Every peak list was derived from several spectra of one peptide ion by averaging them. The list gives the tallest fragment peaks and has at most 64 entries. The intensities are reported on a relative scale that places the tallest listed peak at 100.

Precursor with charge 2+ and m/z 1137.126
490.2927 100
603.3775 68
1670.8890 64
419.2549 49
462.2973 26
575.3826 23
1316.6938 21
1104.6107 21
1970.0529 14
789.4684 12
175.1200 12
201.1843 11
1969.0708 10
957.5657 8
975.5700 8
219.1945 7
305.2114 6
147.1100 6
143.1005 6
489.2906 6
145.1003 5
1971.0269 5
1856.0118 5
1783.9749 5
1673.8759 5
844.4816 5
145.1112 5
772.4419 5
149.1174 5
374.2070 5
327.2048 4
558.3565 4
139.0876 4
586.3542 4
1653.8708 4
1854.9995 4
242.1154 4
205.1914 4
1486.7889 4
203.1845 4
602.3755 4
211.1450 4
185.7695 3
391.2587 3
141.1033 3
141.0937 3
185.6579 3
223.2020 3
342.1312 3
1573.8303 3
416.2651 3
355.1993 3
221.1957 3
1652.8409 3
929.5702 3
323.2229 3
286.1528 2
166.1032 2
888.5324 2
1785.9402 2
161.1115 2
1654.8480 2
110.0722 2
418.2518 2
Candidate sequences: {"(+304.21)-NAIPSGIPDESVPLYLQR": "99%"}
Formula: C95[13C]7H165N26[15N]O31; Monoisotopic mass: 2272.2370 Da; Matched intensity: 78%; Backbone bonds with an ion: 13 of 17; Protein match: Uncharacterized protein YibT (yibT, Q2M7R5); Species: Escherichia coli; Residues whose order the peaks leave open: P8-D9, P13-Y15, L16-Q17
Assigned peaks: 175.12 (y1), 416.27 (y3), 789.47 (y6), 888.53 (y7), 975.57 (y8), 1104.61 (y9), 1316.69 (y11), 1486.79 (y13), 1573.83 (y14), 1670.89 (y15), 1783.97 (y16), 1855.00 (y17), 419.25 (b1), 490.29 (b2), 603.38 (b3), 844.48 (b6), 957.57 (b7), 286.15 (y2-NH3), 772.44 (y6-NH3), 1652.84 (y15-H2O), 1653.87 (y15-NH3), 586.35 (b3-NH3), 391.26 (a1), 462.30 (a2), 575.38 (a3), 929.57 (a7), 211.15 (int(IP)), 242.12 (int(PSG)), 342.13 (int(PDE)), 355.20 (int(IPSG)), 374.21 (int(PLY)), 305.21 (cleaved tag), 1654.85 (y15-NH3 isotope), 1856.01 (y17 isotope)

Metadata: Derived from Escherichia coli. Precursors were fragmented using HCD.